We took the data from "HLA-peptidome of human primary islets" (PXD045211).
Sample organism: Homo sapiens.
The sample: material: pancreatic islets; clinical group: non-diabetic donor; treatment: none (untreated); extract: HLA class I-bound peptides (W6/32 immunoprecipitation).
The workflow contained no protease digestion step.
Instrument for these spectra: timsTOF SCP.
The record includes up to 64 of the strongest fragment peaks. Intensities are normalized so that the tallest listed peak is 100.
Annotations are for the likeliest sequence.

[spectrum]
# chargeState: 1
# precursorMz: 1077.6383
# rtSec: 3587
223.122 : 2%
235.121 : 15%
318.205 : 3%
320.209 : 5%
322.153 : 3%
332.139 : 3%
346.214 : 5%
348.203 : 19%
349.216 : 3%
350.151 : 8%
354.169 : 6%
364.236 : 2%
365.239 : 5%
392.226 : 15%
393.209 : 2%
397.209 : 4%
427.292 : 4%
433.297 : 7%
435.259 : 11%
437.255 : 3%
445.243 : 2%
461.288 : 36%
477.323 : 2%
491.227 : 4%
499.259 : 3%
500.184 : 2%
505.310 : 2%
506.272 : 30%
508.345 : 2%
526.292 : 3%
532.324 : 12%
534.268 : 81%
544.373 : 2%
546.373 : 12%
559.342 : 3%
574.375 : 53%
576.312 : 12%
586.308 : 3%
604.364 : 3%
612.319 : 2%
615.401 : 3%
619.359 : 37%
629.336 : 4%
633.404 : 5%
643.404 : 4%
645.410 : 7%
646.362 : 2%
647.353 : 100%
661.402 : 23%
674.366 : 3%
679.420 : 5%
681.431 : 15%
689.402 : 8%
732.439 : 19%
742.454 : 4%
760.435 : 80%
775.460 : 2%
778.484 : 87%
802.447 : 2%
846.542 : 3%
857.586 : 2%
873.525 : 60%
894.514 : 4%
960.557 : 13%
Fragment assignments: 318.21 [y3]; 544.37 [y5]; 681.43 [y6]; 778.48 [y7]; 397.21 [b4]; 534.27 [b5]; 647.35 [b6]; 760.44 [b7]; 873.53 [b8]; 960.56 [b9]; 629.34 [b6-H2O]; 506.27 [a5]; 619.36 [a6]; 732.44 [a7]; 235.12 [int. PH]; 348.20 [int. PHL]; 350.15 [int. DPH]; 364.24 [int. HLL]; 427.29 [int. LLLS]; 461.29 [int. PHLL]; 477.32 [int. HLLL]; 574.38 [int. PHLLL]; 661.40 [int. PHLLLS]
Putative peptide: AIDPHLLLSV
Estimated confidence: almost certain
PTMs: none
Formula: C50H84N12O14
Calculated monoisotopic mass: 1076.6230 Da
Precursor mass error: +7.4 ppm
Matched intensity: 79%
Backbone bonds with an ion: 7 of 9
Protein match: Sister chromatid cohesion protein PDS5 homolog A (PDS5A, Q29RF7)
Protein's organism: Homo sapiens
Measured neutral mass: 1076.631 Da